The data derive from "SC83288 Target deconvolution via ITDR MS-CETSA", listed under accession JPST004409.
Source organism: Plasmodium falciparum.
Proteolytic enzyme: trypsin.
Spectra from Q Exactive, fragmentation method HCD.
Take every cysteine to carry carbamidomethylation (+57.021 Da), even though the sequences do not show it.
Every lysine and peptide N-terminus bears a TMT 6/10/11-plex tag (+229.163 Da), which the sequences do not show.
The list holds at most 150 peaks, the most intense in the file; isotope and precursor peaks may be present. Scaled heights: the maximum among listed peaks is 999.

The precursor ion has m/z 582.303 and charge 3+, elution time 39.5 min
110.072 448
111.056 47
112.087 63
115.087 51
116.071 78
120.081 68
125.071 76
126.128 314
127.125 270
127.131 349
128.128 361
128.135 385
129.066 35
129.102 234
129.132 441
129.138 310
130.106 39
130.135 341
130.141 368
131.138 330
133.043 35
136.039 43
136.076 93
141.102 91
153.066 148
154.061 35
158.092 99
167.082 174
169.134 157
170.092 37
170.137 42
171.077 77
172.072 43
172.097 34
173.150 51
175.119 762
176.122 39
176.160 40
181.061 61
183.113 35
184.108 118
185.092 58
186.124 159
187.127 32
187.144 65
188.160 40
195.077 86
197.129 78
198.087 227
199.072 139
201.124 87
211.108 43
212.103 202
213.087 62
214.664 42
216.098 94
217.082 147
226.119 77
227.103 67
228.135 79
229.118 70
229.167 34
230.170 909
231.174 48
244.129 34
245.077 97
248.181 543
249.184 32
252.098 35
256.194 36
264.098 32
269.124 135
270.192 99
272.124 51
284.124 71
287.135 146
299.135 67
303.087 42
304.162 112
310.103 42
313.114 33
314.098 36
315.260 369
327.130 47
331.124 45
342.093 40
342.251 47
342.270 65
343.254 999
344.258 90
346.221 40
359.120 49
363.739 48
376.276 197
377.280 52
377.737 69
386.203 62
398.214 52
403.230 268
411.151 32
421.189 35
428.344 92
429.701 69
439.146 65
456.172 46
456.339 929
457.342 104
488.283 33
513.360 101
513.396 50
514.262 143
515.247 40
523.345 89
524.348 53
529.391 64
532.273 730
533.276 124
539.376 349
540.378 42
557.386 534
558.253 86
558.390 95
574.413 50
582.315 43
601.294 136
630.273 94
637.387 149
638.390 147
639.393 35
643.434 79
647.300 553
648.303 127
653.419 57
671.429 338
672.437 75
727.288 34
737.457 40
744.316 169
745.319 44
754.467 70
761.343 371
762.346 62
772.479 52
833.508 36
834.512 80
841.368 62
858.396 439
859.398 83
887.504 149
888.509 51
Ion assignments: 112.087 imm R-NH3, 126.128 reporter, 127.125 reporter, 127.131 reporter, 128.128 reporter, 128.135 reporter, 129.132 reporter, 129.138 reporter, 130.135 reporter, 130.141 reporter, 131.138 reporter, 158.092 y1-NH3, 175.119 y1, 176.122 y1 iso1, 184.108 PN-CO internal, 185.092 DP-CO internal, 198.087 TN-H2O internal, 199.072 TD-H2O internal, 201.124 EV-CO internal, 211.108 EV-H2O internal, 212.103 PN internal, 213.087 DP internal, 216.098 TN internal, 217.082 TD internal, 229.118 EV internal, 230.170 tag ion, 231.174 tag ion iso1, 245.077 DE internal, 287.135 y2-NH3, 304.162 y2, 313.114 NTD-H2O internal, 315.260 a1, 327.130 DPN internal, 331.124 NTD internal, 343.254 b1, 344.258 b1 iso1, 359.120 NDE internal, 386.203 y3-NH3, 403.230 y3, 421.189 y7-NH3²⁺, 428.344 a2, 429.701 y7²⁺, 456.172 PNDE internal, 456.339 b2, 457.342 b2 iso1, 514.262 y4-H2O, 515.247 y4-NH3, 529.391 a3, 532.273 y4, 533.276 y4 iso1, 539.376 b3-H2O, 540.378 b3-H2O iso1, 557.386 b3, 558.390 b3 iso1, 630.273 y5-NH3, 643.434 a4, 647.300 y5, 648.303 y5 iso1, 653.419 b4-H2O, 671.429 b4, 672.437 b4 iso1, 744.316 y6-NH3, 745.319 y6-NH3 iso1, 754.467 b5-H2O, 761.343 y6, 762.346 y6 iso1, 772.479 b5, 841.368 y7-NH3, 858.396 y7, 859.398 y7 iso1, 887.504 b6, 888.509 b6 iso1
Putative peptide: ILTNTDPNDEVER (99%)
Formula: C70[13C]4H122N19[15N]O28 | Monoisotopic mass: 1743.8842 Da | Matched intensity: 71% | Source protein: Glycophorin-binding protein 130 (GBP130, Q8I6U8) | Organism: Plasmodium falciparum | Precursor neutral mass: 1743.887 Da